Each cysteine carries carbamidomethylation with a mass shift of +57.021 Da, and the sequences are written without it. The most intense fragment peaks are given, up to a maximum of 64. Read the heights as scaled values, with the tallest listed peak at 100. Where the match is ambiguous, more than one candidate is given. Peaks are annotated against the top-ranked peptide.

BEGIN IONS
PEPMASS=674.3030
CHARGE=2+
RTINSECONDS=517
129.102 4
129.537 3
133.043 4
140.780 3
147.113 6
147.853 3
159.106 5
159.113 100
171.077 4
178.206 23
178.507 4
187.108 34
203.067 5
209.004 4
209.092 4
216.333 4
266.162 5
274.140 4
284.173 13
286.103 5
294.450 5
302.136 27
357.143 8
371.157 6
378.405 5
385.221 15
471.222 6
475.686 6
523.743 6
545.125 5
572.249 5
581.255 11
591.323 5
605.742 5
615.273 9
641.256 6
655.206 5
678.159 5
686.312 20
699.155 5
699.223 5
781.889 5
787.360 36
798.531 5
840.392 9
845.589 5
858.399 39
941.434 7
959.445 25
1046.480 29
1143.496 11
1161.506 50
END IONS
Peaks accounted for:
129.102: y1-H2O
147.113: y1
159.113: a2
187.108: b2
203.067: internal DS
266.162: y2-H2O
274.140: a3
284.173: y2
302.136: b3
371.157: b4-H2O
385.221: y3
471.222: y9-H2O^2
523.743: y10^2
572.249: y11-H2O^2
581.255: y11^2
615.273: y5
686.312: y6
787.360: y7
840.392: y8-H2O
858.399: y8
941.434: y9-H2O
959.445: y9
1046.480: y10
1143.496: y11-H2O
1161.506: y11
Best hit: SVDSTATADDTHK
How sure: 99%
Modifications: none
Error: -2.6 ppm
Bonds covered: 10 of 12
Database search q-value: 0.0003
Neutral mass: 1346.591 Da

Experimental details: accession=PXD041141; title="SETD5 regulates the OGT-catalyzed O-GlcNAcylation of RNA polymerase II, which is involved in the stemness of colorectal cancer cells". This sample is of Homo sapiens origin. Enzyme: trypsin. Mass spectrometer Orbitrap Fusion Lumos, fragmentation HCD.